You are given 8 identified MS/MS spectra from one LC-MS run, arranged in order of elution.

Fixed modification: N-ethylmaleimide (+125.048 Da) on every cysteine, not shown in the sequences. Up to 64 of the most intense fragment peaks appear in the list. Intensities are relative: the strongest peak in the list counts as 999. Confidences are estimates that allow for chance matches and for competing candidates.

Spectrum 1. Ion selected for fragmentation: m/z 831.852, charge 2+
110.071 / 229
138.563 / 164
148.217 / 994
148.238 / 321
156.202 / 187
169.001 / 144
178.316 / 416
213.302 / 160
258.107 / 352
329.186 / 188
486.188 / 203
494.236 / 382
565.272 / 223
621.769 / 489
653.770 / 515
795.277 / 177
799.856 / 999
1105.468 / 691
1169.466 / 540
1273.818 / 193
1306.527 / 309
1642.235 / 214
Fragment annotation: y9 (1169.466), y10 +H (1306.527), y10++ (653.770), b3 +ADA (258.107), b5 +VH (494.236), b6 +A (565.272), y9-CH4SO (1105.468), y10-CH4SO++ (621.769), precursor-CH4SO++ (799.856), immonium H (110.071)
Candidate: ADAVHACYQDM(ox)AAR (90%)
Molecular formula: C68H103N21O24S2 | Calculated monoisotopic mass: 1661.6926 Da | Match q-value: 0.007 | Measured neutral mass: 1661.689 Da

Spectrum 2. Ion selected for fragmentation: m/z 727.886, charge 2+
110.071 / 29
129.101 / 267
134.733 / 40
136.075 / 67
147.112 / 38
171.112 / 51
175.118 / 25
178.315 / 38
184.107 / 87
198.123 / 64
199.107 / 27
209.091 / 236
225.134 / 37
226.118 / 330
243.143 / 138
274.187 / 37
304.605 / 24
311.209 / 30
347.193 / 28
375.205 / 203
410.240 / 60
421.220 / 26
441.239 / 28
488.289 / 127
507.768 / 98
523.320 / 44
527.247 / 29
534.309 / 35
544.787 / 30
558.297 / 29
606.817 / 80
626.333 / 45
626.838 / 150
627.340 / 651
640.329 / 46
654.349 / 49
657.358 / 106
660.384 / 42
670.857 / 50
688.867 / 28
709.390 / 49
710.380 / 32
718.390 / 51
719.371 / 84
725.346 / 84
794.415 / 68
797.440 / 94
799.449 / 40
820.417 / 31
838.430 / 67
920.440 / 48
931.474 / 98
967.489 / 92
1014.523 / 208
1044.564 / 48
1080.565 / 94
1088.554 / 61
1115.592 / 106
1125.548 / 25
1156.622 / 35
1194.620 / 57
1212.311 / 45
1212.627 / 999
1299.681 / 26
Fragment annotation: y1 +K (147.112), y3 +PM (375.205), y4 +I (488.289), y9 (1014.523), y9++ (507.768), y10 +T (1115.592), y10++ (558.297), y11 +P (1212.627), y11++ (606.817), y12++ +K (670.857), b2 +NK (243.143), b4 +PT (441.239), b9 (967.489), b10 +I (1080.565), y1-H2O (129.101), y11-H2O (1194.620), b2-H2O (225.134), b2-NH3 (226.118), precursor-NH3++ (719.371), internal PT-CO (171.112), internal PT (199.107), internal PNSLD (527.247), internal PNSLDI (640.329)
Candidate: NKPTPNSLDIPMK (99%)
Molecular formula: C63H107N17O20S | Calculated monoisotopic mass: 1453.7599 Da | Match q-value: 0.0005 | Measured neutral mass: 1453.757 Da

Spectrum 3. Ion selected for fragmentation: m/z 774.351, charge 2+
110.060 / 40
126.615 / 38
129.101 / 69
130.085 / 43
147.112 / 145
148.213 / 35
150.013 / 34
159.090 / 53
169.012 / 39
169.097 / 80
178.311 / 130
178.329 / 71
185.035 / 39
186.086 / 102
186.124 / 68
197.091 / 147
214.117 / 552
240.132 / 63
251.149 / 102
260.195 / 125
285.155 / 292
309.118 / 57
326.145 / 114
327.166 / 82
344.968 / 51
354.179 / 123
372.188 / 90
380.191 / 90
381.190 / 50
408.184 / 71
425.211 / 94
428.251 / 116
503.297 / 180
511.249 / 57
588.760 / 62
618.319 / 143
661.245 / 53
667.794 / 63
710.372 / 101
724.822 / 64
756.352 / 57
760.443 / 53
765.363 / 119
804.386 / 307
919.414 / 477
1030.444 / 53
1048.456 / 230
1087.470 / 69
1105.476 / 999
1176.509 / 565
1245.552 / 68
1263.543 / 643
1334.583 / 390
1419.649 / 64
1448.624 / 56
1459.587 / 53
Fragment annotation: y1 +K (147.112), y2 +L (260.195), y4 +GW (503.297), y5 +D (618.319), y7 +GE (804.386), y8 +D (919.414), y9 +E (1048.456), y10 +G (1105.476), y11 +A (1176.509), y11++ (588.760), y12 +S (1263.543), y13 +A (1334.583), y13++ (667.794), y14 +N (1448.624), y14++ (724.822), b2 +VN (214.117), b3 +A (285.155), b4 +S (372.188), y1-H2O (129.101), y1-NH3 (130.085), y9-H2O (1030.444), y10-H2O (1087.470), b2-NH3 (197.091), b4-H2O (354.179), b5-H2O (425.211), a2 (186.124), internal NA (186.086), immonium W (159.090)
Candidate: VNASAGEDGEDGWLK (99%)
Molecular formula: C65H98N18O26 | Calculated monoisotopic mass: 1546.6900 Da | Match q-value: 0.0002 | Organism: Rhodotorula toruloides | Measured neutral mass: 1546.687 Da

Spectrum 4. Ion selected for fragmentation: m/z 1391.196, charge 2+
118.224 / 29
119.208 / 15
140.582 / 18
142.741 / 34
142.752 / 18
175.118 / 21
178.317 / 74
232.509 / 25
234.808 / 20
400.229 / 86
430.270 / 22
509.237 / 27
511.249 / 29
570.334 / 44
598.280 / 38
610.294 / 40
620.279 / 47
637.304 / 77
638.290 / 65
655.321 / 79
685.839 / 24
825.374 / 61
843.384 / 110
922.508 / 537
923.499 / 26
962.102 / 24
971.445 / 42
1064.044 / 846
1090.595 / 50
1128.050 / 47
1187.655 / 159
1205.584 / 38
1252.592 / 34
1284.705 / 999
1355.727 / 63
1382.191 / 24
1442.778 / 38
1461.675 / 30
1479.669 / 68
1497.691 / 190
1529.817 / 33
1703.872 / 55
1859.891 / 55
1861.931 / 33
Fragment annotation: y1 +R (175.118), y3 +PQ (400.229), y5 +GL (570.334), y9 (922.508), y11 +PA (1090.595), y12 +P (1187.655), y13 +P (1284.705), y14 +A (1355.727), y15 +S (1442.778), y16 +S (1529.817), y18 +SS (1703.872), y20 +SA (1861.931), y23++ +PPA (1064.044), b9 (655.321), b16 (1252.592), b19 +SSA (1497.691), b23 (1859.891), b7-H2O (509.237), b9-H2O (637.304), b9-NH3 (638.290), b19-H2O (1479.669), precursor-H2O++ (1382.191), internal PPASAS (511.249)
Candidate: GANGGGLGAPPASASSSSAPPPAPPSAGLPQR (90%)
Molecular formula: C118H189N37O41 | Calculated monoisotopic mass: 2780.3842 Da | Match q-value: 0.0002 | Measured neutral mass: 2780.377 Da

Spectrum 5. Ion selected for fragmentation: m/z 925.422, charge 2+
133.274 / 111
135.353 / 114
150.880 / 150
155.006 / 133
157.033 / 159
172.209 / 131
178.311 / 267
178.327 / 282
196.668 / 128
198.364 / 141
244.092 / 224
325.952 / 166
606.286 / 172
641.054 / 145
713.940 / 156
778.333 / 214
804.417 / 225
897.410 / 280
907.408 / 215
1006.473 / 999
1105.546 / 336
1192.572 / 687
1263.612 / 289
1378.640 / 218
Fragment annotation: y7 (804.417), y9 +SD (1006.473), y10 +V (1105.546), y11 +S (1192.572), y12 +A (1263.612), y13 +D (1378.640), b2 +EN (244.092)
Candidate: ENLDDASVSDLQSSVDR (90%)
Molecular formula: C73H120N22O34 | Calculated monoisotopic mass: 1848.8337 Da | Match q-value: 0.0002 | Organism: Rhodotorula toruloides | Measured neutral mass: 1848.829 Da

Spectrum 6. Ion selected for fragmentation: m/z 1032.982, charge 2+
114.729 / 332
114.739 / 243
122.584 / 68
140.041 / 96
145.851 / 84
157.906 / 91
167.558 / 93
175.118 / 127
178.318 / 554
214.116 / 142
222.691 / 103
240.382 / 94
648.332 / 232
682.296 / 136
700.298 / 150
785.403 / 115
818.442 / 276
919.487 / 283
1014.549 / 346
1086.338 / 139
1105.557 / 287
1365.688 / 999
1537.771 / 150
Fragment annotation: y1 +R (175.118), y6 (648.332), y8 +GI (818.442), y9 +T (919.487), y10 +W (1105.557), y12 +PY (1365.688), b3 +AAA (214.116), b8 (700.298)
Candidate: AAAADQGDPYWTGISSDLAR (90%)
Molecular formula: C89H133N25O32 | Calculated monoisotopic mass: 2063.9548 Da | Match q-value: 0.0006 | Organism: Rhodotorula toruloides | Measured neutral mass: 2063.949 Da

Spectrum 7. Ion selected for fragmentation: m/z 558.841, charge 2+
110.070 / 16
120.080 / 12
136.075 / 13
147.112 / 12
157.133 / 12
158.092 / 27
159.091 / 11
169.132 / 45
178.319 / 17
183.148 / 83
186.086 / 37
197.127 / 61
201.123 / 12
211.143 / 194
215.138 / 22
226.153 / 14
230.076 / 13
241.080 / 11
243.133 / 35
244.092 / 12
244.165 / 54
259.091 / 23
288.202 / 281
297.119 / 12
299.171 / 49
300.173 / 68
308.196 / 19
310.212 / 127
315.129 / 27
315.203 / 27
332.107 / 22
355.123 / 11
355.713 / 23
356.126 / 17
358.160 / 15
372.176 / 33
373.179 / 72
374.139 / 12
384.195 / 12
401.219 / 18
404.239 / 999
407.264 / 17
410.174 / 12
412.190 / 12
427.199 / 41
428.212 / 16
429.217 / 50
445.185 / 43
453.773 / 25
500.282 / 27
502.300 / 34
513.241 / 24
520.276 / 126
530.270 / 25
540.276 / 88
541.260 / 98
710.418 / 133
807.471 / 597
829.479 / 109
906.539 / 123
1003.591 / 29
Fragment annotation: y2 +LR (288.202), y4 +PD (500.282), y6 +PI (710.418), y6++ (355.713), y7 +P (807.471), y7++ (404.239), y8 +V (906.539), y8++ (453.773), y9 +P (1003.591), y9++ (502.300), b2 +IP (211.143), b3 +V (310.212), b4 +P (407.264), b8 (829.479), y1-NH3 (158.092), a2 (183.148), internal PV-CO (169.132), internal PV (197.127), internal PPI (308.196), internal PPIPD (520.276)
Candidate: IPVPPIPDLR (99%)
Molecular formula: C53H89N13O13 | Calculated monoisotopic mass: 1115.6703 Da | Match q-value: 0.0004 | Measured neutral mass: 1115.667 Da

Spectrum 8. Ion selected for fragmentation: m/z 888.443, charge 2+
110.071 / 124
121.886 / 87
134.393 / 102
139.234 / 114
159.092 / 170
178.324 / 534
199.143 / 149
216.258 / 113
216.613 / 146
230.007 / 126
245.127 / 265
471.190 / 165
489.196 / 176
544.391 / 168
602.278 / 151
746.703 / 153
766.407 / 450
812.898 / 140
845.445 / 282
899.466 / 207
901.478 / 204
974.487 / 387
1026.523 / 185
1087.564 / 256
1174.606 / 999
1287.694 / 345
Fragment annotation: y8 (845.445), y9 +E (974.487), y10 +L (1087.564), y11 +S (1174.606), y12 +L (1287.694), y14++ +PF (766.407), b4 (489.196), b5 +L (602.278), y2-NH3 (245.127), b4-H2O (471.190)
Candidate: EDPFLSLENAELGVSR (90%)
Molecular formula: C77H122N20O28 | Calculated monoisotopic mass: 1774.8737 Da | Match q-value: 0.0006 | Measured neutral mass: 1774.871 Da

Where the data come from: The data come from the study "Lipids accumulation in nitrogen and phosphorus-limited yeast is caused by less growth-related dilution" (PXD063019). Organisms in this study: Yarrowia lipolytica and Rhodotorula toruloides. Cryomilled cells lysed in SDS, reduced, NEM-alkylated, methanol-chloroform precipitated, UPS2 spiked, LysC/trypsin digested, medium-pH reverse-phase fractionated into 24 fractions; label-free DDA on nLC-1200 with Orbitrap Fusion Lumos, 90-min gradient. Experimental condition: strain: IFO0880; material: cells; method: label-free data-dependent acquisition, Orbitrap Fusion Lumos. Proteolytic enzyme: trypsin. Fragmentation type: HCD.